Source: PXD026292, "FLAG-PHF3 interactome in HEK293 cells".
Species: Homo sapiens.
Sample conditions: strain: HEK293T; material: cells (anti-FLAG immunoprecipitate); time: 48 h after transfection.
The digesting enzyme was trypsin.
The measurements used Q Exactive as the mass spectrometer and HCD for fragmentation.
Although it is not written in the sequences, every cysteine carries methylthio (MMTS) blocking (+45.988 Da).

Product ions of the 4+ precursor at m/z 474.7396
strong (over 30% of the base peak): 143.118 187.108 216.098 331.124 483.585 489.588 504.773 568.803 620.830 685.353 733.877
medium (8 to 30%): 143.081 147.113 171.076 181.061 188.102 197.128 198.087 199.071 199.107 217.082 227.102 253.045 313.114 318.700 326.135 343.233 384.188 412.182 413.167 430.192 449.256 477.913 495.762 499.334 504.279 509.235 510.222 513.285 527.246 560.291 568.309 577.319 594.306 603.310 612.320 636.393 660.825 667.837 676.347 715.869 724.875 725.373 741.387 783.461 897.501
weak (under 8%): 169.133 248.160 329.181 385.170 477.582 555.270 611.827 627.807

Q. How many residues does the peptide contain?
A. 16 residues in total.

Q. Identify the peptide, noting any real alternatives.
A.
#1 NTDVPESQQNFHRPVK (99%)

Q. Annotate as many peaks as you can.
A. 489.588 y12 3+; 620.830 y10 2+; 733.877 y12 2+; 216.098 b2; 685.353 y11 2+; 568.803 y9-NH3 2+; 504.773 y8-NH3 2+; 331.124 b3; 188.102 a2; 430.192 b4; 676.347 y11-H2O 2+; 227.102 internal PE; 343.233 y3; 412.182 b4-H2O; 147.113 y1; 636.393 y5; 499.334 y4; 313.114 b3-H2O; 513.285 y8 2+; 199.107 internal PE-CO; 612.320 y10-NH3 2+; 725.373 y12-H2O 2+ iso1; 199.071 b2-NH3; 724.875 y12-H2O 2+; 449.256 y7 2+; 897.501 y7; 197.128 internal VP; 217.082 internal TD; 509.235 b5-H2O; 783.461 y6; 577.319 y9 2+; 413.167 b4-NH3; 198.087 b2-H2O; 527.246 b5; 510.222 b5-NH3; 318.700 y5 2+; 169.133 internal VP-CO; 611.827 y10-H2O 2+

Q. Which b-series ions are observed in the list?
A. b2, b3, b4 and b5.

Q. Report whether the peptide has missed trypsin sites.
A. No.

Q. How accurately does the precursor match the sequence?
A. The m/z should be 474.7394 in theory, so the error is +0.4 ppm.